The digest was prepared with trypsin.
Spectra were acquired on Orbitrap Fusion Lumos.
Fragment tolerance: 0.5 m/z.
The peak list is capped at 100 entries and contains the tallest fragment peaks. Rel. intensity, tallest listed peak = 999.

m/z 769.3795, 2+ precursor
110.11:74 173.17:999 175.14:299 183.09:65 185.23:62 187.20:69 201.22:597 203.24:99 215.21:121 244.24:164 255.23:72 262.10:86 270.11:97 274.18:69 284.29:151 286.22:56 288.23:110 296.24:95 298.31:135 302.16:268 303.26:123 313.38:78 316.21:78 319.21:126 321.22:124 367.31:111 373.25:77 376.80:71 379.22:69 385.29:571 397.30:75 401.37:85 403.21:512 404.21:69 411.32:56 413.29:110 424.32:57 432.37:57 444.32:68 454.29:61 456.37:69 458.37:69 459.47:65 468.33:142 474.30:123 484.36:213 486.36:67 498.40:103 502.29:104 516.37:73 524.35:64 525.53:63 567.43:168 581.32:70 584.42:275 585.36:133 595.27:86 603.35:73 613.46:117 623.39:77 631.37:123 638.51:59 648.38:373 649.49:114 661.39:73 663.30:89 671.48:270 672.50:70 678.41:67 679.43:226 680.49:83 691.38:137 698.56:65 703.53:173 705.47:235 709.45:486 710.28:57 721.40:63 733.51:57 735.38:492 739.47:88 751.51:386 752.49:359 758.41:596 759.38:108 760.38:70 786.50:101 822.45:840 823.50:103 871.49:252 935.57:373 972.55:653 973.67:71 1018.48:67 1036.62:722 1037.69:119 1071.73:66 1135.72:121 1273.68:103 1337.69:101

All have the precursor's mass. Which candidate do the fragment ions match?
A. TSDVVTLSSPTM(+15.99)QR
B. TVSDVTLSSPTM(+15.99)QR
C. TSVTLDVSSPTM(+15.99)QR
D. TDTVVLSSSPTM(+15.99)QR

TVSDVTLSSPTM(+15.99)QR (B).

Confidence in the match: near certain
Matched peaks: y1+ 175.14; y2+ 303.26; y5+ 648.38; y6+ 735.38; y7+ 822.45; y8+ 935.57; y8++ 468.33; y9+ 1036.62; y10+ 1135.72; y12+ 1337.69; b2+ 201.22; b3+ 288.23; b4+ 403.21; b5+ 502.29; b6+ 603.35; y2-NH3+ 286.22; y5-NH3+ 631.37; y9-H2O+ 1018.48; b2-H2O+ 183.09; b3-H2O+ 270.11; b4-H2O+ 385.29; b5-H2O+ 484.36; b7-H2O+ 698.56; a2+ 173.17; a5+ 474.30; b4+ 13C 404.21; y5+ 13C 649.49; y7+ 13C 823.50; y9+ 13C 1037.69